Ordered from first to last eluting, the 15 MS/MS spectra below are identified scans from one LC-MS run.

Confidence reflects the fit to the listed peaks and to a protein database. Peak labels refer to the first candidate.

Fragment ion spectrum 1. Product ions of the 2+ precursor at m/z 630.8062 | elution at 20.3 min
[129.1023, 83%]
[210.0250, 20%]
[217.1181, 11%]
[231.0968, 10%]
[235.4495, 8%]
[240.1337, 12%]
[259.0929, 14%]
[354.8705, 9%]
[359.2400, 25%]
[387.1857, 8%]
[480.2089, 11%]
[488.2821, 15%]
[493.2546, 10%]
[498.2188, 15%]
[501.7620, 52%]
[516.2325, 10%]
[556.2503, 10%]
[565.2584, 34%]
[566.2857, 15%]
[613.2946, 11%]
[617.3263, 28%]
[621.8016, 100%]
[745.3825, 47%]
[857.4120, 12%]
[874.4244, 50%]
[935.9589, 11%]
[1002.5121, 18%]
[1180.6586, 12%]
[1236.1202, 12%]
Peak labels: [(621.8016, "p-H2O^2"), (501.7620, "y(8)^2"), (874.4244, "y(7)"), (745.3825, "y(6)"), (565.2584, "b(9)^2"), (617.3263, "y(5)"), (359.2400, "y(3)"), (1002.5121, "y(8)"), (498.2188, "b(4)-H2O"), (566.2857, "y(9)^2"), (488.2821, "y(4)"), (259.0929, "b(2)"), (493.2546, "y(8)-NH3^2"), (231.0968, "a(2)"), (556.2503, "b(9)-H2O^2"), (516.2325, "b(4)"), (387.1857, "b(3)")]
Potential peptides:
  EEKEQEEARL 99%

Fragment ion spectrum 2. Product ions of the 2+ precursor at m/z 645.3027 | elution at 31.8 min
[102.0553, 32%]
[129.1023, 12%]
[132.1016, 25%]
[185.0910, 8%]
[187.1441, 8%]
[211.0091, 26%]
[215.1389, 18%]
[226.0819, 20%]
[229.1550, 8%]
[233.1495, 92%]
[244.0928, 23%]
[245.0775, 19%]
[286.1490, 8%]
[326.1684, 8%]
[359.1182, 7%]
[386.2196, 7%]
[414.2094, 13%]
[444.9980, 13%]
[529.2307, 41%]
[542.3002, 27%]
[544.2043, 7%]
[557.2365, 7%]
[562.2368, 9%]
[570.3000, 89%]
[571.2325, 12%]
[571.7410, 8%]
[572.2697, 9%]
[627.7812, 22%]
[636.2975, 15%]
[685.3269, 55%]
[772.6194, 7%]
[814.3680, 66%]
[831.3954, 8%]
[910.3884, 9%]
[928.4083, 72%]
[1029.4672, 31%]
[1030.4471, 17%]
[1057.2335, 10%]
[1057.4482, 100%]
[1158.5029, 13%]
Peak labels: [(1057.4482, "b(9)"), (233.1495, "y(2)"), (570.3000, "b(5)"), (928.4083, "b(8)"), (814.3680, "b(7)"), (685.3269, "b(6)"), (529.2307, "b(9)^2"), (102.0553, "imm(E)"), (542.3002, "a(5)"), (132.1016, "y(1)"), (244.0928, "EN internal"), (226.0819, "EN-H2O internal"), (245.0775, "DE internal"), (215.1389, "y(2)-H2O"), (636.2975, "p-H2O^2"), (414.2094, "b(3)"), (1158.5029, "b(10)"), (286.1490, "b(2)"), (359.1182, "DEN internal")]
Potential peptides:
  REQGVDENETL 99%

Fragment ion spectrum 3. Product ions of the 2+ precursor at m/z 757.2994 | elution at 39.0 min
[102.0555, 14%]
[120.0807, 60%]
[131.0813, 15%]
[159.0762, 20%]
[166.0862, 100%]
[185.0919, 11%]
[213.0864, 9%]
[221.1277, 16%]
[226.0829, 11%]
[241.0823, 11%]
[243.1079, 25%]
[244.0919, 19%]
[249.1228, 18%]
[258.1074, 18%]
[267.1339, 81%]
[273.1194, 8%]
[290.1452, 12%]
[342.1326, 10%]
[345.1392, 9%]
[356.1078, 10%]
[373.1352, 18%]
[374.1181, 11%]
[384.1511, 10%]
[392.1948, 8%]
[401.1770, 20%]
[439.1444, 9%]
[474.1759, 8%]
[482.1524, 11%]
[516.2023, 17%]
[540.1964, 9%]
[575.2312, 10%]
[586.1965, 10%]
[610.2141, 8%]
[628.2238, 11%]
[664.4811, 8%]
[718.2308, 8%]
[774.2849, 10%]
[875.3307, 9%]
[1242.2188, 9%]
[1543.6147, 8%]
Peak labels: [(166.0862, "y(1)"), (267.1339, "y(2)"), (120.0807, "imm(F)"), (243.1079, "NQ internal"), (159.0762, "b(2)"), (401.1770, "b(4)"), (244.0919, "QD internal"), (258.1074, "QE internal"), (249.1228, "y(2)-H2O"), (373.1352, "QDE internal"), (516.2023, "b(5)"), (131.0813, "a(2)"), (102.0555, "imm(E)"), (628.2238, "b(6)-NH3"), (374.1181, "DEE internal"), (356.1078, "DEE-H2O internal"), (774.2849, "b(7)"), (384.1511, "b(4)-NH3"), (875.3307, "b(8)"), (345.1392, "TDQ internal"), (273.1194, "b(3)")]
Potential peptides:
  SANQDEETDQETF 99%

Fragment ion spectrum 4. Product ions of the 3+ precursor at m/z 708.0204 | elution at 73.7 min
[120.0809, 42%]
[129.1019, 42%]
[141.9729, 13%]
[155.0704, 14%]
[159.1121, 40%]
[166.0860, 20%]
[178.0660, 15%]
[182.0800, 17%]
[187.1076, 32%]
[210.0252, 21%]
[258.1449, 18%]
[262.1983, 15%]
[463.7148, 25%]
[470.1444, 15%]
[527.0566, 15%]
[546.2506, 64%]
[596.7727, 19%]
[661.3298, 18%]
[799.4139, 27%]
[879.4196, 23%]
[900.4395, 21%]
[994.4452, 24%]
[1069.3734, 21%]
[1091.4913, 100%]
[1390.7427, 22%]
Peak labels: [(1091.4913, "y(9)"), (546.2506, "y(9)^2"), (120.0809, "imm(F)"), (159.1121, "a(2)"), (187.1076, "b(2)"), (799.4139, "b(8)-H2O"), (994.4452, "y(8)"), (879.4196, "y(7)"), (166.0860, "y(1)"), (596.7727, "y(10)^2"), (661.3298, "y(5)-H2O"), (258.1449, "b(3)")]
Potential peptides:
  SVAVKC(+57.02)ATITPDEARVEEF 90%

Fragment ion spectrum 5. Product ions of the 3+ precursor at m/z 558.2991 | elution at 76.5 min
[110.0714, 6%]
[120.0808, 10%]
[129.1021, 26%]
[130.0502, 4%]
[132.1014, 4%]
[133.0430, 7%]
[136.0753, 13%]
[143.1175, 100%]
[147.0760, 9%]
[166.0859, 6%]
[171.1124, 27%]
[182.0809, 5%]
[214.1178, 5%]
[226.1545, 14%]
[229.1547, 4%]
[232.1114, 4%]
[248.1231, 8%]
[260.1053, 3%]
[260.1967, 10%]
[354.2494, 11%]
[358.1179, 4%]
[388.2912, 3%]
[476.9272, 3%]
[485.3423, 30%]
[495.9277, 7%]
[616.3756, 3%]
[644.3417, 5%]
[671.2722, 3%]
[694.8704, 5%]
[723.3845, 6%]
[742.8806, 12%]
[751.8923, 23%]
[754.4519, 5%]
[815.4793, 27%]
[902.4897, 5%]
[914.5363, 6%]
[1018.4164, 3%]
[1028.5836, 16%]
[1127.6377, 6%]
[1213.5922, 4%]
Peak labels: [(143.1175, "a(2)"), (485.3423, "y(4)"), (815.4793, "y(7)"), (171.1124, "b(2)"), (751.8923, "y(14)^2"), (1028.5836, "y(9)"), (226.1545, "PK internal"), (742.8806, "y(14)-H2O^2"), (354.2494, "PKK internal"), (260.1967, "y(2)"), (133.0430, "imm(C(cam))"), (914.5363, "y(8)"), (723.3845, "y(13)^2"), (644.3417, "y(11)^2"), (694.8704, "y(12)^2"), (214.1178, "VN internal"), (232.1114, "C(+57.02)V-CO internal"), (132.1014, "y(1)"), (260.1053, "C(+57.02)V internal"), (388.2912, "y(3)")]
Potential peptides:
  GLGGTC(+57.02)VNVGC(+57.02)IPKKL 99%

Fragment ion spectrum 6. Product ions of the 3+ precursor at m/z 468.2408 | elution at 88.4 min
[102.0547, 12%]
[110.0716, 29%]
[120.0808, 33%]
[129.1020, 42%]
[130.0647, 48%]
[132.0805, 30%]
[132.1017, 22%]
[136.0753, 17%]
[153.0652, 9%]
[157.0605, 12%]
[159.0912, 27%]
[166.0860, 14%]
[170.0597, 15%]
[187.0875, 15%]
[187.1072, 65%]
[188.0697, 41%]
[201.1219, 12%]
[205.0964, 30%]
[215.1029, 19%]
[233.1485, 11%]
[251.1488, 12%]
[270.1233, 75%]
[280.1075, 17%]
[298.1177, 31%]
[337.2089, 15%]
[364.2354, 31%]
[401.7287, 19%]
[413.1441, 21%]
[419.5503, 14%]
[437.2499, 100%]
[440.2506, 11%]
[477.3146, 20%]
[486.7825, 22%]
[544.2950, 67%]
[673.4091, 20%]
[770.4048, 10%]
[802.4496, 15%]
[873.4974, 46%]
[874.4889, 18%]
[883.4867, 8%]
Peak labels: [(437.2499, "y(7)^2"), (544.2950, "y(9)^2"), (873.4974, "y(7)"), (298.1177, "b(2)-H2O"), (205.0964, "y(1)"), (159.0912, "imm(W)"), (486.7825, "y(8)^2"), (413.1441, "b(3)-H2O"), (673.4091, "y(5)"), (401.7287, "y(6)^2"), (802.4496, "y(6)"), (187.0875, "y(1)-H2O"), (337.2089, "y(5)^2"), (102.0547, "a(1)")]
Potential peptides:
  EWDVAEARKIW 99%

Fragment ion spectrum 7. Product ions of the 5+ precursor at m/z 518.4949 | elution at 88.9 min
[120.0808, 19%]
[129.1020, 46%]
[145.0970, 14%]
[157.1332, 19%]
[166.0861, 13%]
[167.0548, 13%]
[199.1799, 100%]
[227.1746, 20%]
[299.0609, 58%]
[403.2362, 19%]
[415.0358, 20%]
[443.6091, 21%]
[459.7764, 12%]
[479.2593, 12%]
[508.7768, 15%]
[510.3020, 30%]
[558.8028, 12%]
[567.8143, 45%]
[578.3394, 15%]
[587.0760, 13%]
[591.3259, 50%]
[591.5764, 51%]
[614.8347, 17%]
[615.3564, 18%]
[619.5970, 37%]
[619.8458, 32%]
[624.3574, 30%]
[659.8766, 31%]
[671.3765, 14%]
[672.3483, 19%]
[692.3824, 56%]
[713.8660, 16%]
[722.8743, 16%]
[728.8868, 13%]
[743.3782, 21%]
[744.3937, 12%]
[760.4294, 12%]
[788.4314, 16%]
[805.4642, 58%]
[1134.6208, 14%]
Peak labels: [(199.1799, "a(2)"), (805.4642, "y(6)"), (692.3824, "y(5)"), (567.8143, "y(9)^2"), (659.8766, "y(11)^2"), (624.3574, "y(10)^2"), (510.3020, "y(8)^2"), (227.1746, "b(2)"), (120.0808, "imm(F)"), (403.2362, "y(6)^2"), (615.3564, "y(10)-H2O^2"), (788.4314, "y(6)-NH3"), (578.3394, "y(4)"), (671.3765, "b(13)^2"), (1134.6208, "y(9)"), (166.0861, "y(1)"), (459.7764, "y(7)^2")]
Potential peptides:
  IIGDRQTGKTSIAIDTIINQKRF 90%

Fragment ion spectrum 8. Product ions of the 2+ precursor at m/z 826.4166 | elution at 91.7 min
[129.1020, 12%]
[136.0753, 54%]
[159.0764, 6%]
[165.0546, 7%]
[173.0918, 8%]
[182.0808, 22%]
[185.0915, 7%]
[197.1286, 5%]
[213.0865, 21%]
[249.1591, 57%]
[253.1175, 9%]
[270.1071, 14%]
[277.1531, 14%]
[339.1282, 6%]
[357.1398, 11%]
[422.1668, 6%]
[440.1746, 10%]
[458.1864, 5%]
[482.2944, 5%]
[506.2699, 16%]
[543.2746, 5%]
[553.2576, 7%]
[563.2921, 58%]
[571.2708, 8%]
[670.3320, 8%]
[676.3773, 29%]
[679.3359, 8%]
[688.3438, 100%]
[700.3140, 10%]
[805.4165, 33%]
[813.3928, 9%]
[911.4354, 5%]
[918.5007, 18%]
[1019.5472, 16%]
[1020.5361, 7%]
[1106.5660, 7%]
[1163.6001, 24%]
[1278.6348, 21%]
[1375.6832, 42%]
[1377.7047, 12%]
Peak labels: [(688.3438, "y(13)^2"), (563.2921, "y(5)"), (249.1591, "a(2)"), (136.0753, "imm(Y)"), (1375.6832, "y(13)"), (805.4165, "y(7)"), (676.3773, "y(6)"), (1163.6001, "y(11)"), (1278.6348, "y(12)"), (213.0865, "PD internal"), (918.5007, "y(8)"), (1019.5472, "y(9)"), (506.2699, "y(4)"), (270.1071, "PDG internal"), (277.1531, "b(2)"), (357.1398, "PDGS internal"), (679.3359, "y(13)-H2O^2"), (571.2708, "PDGSTI internal"), (185.0915, "PS internal"), (458.1864, "PDGST internal")]
Potential peptides:
  YLPDGSTIEIGPSRF 99%

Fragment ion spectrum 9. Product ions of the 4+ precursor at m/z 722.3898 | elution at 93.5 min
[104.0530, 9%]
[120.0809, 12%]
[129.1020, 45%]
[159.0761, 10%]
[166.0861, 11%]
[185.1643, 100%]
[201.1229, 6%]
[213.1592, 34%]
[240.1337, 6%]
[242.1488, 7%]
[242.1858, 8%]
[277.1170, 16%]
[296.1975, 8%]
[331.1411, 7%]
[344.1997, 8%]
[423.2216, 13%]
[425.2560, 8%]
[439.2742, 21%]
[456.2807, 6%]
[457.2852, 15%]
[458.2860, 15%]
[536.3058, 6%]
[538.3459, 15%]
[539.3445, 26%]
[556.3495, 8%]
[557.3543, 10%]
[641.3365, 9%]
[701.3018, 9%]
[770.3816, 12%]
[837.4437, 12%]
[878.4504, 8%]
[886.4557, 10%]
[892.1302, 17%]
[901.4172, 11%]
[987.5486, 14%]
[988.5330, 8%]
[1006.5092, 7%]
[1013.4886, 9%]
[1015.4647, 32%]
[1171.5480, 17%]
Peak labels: [(185.1643, "a(2)"), (213.1592, "b(2)"), (892.1302, "y(24)^3"), (277.1170, "y(2)-H2O"), (987.5486, "y(17)^2"), (423.2216, "y(3)"), (120.0809, "imm(F)"), (166.0861, "y(1)"), (159.0761, "TG internal"), (242.1858, "KL internal"), (296.1975, "b(3)-H2O"), (878.4504, "y(7)"), (242.1488, "IQ internal"), (1006.5092, "y(8)"), (536.3058, "y(4)"), (201.1229, "VT internal")]
Potential peptides:
  IVTGEEQGVPKEKLTGTIQNDILKEF 90%

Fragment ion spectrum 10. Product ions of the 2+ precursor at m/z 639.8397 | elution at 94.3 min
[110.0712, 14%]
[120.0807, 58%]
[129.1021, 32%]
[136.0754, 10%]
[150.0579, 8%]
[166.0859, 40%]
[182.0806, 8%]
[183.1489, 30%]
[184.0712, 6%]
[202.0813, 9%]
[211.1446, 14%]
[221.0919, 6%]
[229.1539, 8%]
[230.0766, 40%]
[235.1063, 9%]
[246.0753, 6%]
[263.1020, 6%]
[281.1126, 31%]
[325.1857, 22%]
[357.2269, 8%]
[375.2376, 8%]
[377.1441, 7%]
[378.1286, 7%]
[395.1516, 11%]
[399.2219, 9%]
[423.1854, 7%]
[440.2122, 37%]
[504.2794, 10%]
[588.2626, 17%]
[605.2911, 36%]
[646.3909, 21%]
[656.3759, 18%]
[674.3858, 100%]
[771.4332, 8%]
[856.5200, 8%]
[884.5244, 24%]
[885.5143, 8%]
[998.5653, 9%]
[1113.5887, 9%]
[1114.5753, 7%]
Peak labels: [(674.3858, "b(6)"), (120.0807, "imm(F)"), (166.0859, "y(1)"), (230.0766, "ND internal"), (440.2122, "PIND internal"), (605.2911, "y(5)"), (281.1126, "y(2)"), (183.1489, "LP-CO internal"), (884.5244, "b(8)"), (325.1857, "PIN internal"), (646.3909, "a(6)"), (656.3759, "b(6)-H2O"), (588.2626, "y(5)-NH3"), (211.1446, "LP internal"), (395.1516, "y(3)"), (504.2794, "b(4)"), (202.0813, "ND-CO internal"), (399.2219, "VEGL internal"), (998.5653, "b(9)"), (1113.5887, "b(10)"), (771.4332, "b(7)"), (375.2376, "b(3)"), (357.2269, "b(3)-H2O"), (378.1286, "y(3)-NH3"), (377.1441, "y(3)-H2O"), (263.1020, "y(2)-H2O")]
Potential peptides:
  KFVEGLPINDF 99%

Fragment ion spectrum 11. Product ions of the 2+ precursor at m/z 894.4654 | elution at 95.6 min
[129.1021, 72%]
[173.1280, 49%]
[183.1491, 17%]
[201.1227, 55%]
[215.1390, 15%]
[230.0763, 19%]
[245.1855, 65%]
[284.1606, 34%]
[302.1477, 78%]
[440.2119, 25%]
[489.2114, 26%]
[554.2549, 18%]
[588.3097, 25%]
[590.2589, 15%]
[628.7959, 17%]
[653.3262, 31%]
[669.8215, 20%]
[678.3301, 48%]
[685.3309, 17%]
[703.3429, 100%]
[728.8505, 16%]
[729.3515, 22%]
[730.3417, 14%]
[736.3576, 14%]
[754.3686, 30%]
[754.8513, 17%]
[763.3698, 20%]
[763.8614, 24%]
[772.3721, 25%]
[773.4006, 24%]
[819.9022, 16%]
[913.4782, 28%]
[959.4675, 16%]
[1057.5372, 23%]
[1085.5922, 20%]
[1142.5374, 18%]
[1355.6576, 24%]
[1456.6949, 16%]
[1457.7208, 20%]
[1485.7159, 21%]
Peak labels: [(703.3429, "b(6)"), (245.1855, "y(2)"), (201.1227, "VT internal"), (173.1280, "VT-CO internal"), (678.3301, "b(12)^2"), (653.3262, "PLNDNV internal"), (913.4782, "b(8)"), (489.2114, "KNMD internal"), (772.3721, "b(14)^2"), (440.2119, "DPLN internal"), (588.3097, "b(5)"), (763.8614, "b(14)-NH3^2"), (1355.6576, "b(12)"), (729.3515, "b(13)^2+i"), (763.3698, "b(14)-H2O^2"), (1085.5922, "y(10)"), (669.8215, "b(12)-NH3^2"), (230.0763, "ND internal"), (554.2549, "PLNDN internal"), (1142.5374, "b(10)"), (628.7959, "b(11)^2"), (685.3309, "b(6)-H2O"), (819.9022, "b(15)-H2O^2"), (1456.6949, "b(13)"), (728.8505, "b(13)^2"), (215.1390, "b(2)")]
Potential peptides:
  LTKNMDPLNDNVTSLL 99%

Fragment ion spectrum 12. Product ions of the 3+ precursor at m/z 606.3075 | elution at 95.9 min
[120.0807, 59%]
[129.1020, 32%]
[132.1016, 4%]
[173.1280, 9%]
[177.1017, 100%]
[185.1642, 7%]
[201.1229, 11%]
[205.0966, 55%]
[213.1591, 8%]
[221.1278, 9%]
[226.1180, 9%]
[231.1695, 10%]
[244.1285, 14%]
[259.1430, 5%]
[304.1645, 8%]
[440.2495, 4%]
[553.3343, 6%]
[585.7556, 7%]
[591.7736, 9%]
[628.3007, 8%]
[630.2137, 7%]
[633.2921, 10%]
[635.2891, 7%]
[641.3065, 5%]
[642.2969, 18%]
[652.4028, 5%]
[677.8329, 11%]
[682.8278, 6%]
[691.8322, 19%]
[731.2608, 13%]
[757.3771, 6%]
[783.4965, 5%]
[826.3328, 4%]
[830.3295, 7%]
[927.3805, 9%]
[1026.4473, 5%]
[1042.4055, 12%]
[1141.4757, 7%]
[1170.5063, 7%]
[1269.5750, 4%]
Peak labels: [(177.1017, "a(2)"), (120.0807, "imm(F)"), (205.0966, "b(2)"), (244.1285, "DK internal"), (201.1229, "VT internal"), (231.1695, "y(2)"), (173.1280, "VT-CO internal"), (304.1645, "b(3)"), (213.1591, "y(2)-H2O"), (757.3771, "y(13)^2"), (553.3343, "PVDKI internal"), (652.4028, "PVDKIV internal"), (783.4965, "y(7)"), (440.2495, "PVDK internal"), (132.1016, "y(1)")]
Potential peptides:
  GFVTFDDHDPVDKIVL 90%

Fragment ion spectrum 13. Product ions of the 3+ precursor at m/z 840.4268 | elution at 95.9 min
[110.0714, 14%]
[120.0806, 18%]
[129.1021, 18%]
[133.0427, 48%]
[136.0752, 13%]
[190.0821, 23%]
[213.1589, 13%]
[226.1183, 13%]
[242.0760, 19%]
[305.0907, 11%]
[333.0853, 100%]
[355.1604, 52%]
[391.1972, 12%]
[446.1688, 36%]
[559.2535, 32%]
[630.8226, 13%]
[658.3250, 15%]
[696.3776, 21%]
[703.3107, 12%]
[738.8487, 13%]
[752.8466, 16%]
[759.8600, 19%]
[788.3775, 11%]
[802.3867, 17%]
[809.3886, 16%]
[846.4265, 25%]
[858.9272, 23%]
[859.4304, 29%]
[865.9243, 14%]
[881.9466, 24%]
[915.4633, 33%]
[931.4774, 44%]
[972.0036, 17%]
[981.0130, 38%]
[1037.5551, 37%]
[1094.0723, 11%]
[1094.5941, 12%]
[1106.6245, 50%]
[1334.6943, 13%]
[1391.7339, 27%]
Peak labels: [(333.0853, "b(3)"), (1106.6245, "y(9)"), (133.0427, "imm(C(cam))"), (931.4774, "y(17)^2"), (981.0130, "y(18)^2"), (1037.5551, "y(19)^2"), (446.1688, "b(4)"), (559.2535, "b(5)"), (1391.7339, "y(12)"), (846.4265, "y(15)^2"), (881.9466, "y(16)^2"), (696.3776, "y(12)^2"), (972.0036, "y(18)-H2O^2"), (802.3867, "y(14)-NH3^2"), (658.3250, "b(6)"), (110.0714, "imm(H)"), (213.1589, "LV internal"), (226.1183, "PQ internal"), (305.0907, "a(3)")]
Potential peptides:
  DGC(+57.02)ILVVAANDGPMPQTREHLLL 90%

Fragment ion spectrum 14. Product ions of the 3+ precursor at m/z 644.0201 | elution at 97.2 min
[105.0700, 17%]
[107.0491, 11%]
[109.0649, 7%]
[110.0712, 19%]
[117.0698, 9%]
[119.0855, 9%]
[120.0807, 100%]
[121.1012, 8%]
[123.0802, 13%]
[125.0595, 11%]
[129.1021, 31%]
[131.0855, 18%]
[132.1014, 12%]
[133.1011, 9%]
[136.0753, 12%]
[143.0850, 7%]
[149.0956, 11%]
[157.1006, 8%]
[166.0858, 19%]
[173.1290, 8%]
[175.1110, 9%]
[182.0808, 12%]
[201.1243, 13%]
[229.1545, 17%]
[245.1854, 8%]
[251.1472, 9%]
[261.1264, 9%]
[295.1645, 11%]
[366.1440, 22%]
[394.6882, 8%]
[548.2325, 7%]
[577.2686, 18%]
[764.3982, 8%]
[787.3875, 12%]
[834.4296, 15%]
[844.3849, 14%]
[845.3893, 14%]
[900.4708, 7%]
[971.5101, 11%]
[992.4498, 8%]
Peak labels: [(834.4296, "b(16)-H2O^2"), (787.3875, "b(7)"), (132.1014, "y(1)"), (971.5101, "b(9)"), (245.1854, "y(2)"), (764.3982, "b(14)^2"), (900.4708, "b(8)")]
Potential peptides:
  ESRTLAEIAKAELDGTIL 90%

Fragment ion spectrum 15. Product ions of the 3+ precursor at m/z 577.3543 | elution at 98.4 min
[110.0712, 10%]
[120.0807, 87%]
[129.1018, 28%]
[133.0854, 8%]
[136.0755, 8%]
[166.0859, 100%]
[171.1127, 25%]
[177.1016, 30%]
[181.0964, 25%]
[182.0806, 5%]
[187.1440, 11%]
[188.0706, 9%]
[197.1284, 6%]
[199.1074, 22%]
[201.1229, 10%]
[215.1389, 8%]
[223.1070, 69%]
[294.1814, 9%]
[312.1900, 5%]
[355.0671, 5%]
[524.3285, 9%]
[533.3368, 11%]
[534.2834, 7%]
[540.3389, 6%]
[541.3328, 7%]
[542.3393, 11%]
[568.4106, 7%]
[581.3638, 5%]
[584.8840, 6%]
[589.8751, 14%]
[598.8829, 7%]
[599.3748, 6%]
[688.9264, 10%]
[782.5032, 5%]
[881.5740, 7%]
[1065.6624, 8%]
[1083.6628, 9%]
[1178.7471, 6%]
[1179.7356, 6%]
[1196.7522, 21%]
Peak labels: [(166.0859, "y(1)"), (120.0807, "imm(F)"), (223.1070, "y(2)"), (171.1127, "LG internal"), (181.0964, "PT-H2O internal"), (199.1074, "PT internal"), (1196.7522, "b(11)"), (589.8751, "b(11)-H2O^2"), (187.1440, "TI-CO internal"), (542.3393, "b(10)^2"), (533.3368, "b(10)-H2O^2"), (688.9264, "b(13)-H2O^2"), (201.1229, "VT internal"), (294.1814, "TIP-H2O internal"), (1083.6628, "b(10)"), (215.1389, "TI internal"), (1065.6624, "b(10)-H2O"), (598.8829, "b(11)^2"), (534.2834, "y(5)"), (881.5740, "b(8)"), (1179.7356, "b(11)-NH3"), (197.1284, "TI-H2O internal"), (1178.7471, "b(11)-H2O"), (782.5032, "b(7)"), (312.1900, "TIP internal")]
Potential peptides:
  KLKLGEIVTTIPTIGF 90%

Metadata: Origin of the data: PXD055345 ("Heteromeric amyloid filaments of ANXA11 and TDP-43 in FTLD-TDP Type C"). Sample organism: Homo sapiens. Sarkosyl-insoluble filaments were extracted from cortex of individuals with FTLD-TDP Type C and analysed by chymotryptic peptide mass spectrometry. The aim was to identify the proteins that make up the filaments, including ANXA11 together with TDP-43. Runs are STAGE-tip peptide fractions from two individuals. Enzyme used for proteolysis: chymotrypsin. Spectra were recorded on Q Exactive Plus using HCD fragmentation.